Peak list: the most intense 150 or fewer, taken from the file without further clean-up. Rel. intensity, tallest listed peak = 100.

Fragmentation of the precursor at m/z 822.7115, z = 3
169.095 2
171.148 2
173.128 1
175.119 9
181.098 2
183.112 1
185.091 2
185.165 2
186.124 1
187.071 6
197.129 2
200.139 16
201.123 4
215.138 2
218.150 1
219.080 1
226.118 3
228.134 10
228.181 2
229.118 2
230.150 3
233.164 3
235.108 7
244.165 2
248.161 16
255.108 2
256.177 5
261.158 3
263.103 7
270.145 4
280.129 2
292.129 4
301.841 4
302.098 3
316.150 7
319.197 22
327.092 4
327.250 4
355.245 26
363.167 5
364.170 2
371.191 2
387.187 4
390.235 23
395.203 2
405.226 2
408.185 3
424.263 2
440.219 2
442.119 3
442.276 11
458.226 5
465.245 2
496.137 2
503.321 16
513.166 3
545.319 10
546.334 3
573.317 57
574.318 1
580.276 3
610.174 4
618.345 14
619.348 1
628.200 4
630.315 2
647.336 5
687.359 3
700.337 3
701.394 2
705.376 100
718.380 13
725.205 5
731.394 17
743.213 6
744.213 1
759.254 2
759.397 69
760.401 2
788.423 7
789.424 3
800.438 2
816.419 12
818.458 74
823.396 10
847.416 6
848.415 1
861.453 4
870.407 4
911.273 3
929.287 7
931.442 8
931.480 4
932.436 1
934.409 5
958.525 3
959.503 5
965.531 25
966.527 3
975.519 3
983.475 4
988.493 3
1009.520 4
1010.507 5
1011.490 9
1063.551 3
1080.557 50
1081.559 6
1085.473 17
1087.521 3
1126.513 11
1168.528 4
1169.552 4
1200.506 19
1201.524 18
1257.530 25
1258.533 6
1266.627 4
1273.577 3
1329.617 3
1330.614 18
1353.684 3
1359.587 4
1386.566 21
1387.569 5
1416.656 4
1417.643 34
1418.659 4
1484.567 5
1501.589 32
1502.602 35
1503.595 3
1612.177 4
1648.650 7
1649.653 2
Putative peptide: RVVSMWGDGD(-h2o)DGEDFLSDIAATK
Match probability: 80%
Alternatives: RVVSMWGDGDD(-h2o)GEDFLSDIAATK (5%)
The doubt is over which residue is modified.
Organism: Sordaria macrospora | Measured neutral mass: 2465.113 Da
Ion assignments under the best match: 173.128 int(LS-CO); 183.112 int(LS-H2O); 187.071 int(GE); 201.123 int(LS); 219.080 int(SM); 228.181 a2; 229.118 int(DI); 230.150 y2-H2O; 233.164 int(FL-CO); 235.108 int(DF-CO); 248.161 y2; 256.177 b2; 261.158 int(FL); 263.103 int(DF); 302.098 int(DGE); 316.150 int(LSD); 319.197 y3; 327.092 int(GDGD(-h2o)); 327.250 a3; 355.245 b3; 371.191 int(DIAA); 387.187 int(SDIA); 390.235 y4; 424.263 b4-H2O; 442.276 b4; 503.321 y5; 545.319 a5; 573.317 b5; 574.318 b5 13C; 618.345 y6; 619.348 y6 13C; 687.359 y7-H2O; 705.376 y7; 759.397 b6; 760.401 b6 13C; 788.423 a7; 789.424 a7 13C; 816.419 b7; 818.458 y8; 931.442 b8; 965.531 y9; 966.527 y9 13C; 1080.557 y10; 1081.559 y10 13C; 1085.473 b10; 1200.506 b11; 1257.530 b12; 1258.533 b12 13C; 1266.627 y12; 1386.566 b13; 1387.569 b13 13C; 1484.567 b14-NH3; 1501.589 b14; 1502.602 b14 13C; 1503.595 b14 13C2

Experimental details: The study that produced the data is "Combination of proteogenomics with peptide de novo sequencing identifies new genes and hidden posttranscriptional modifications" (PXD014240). The biological material was derived from Sordaria macrospora. Protein cleavage by trypsin.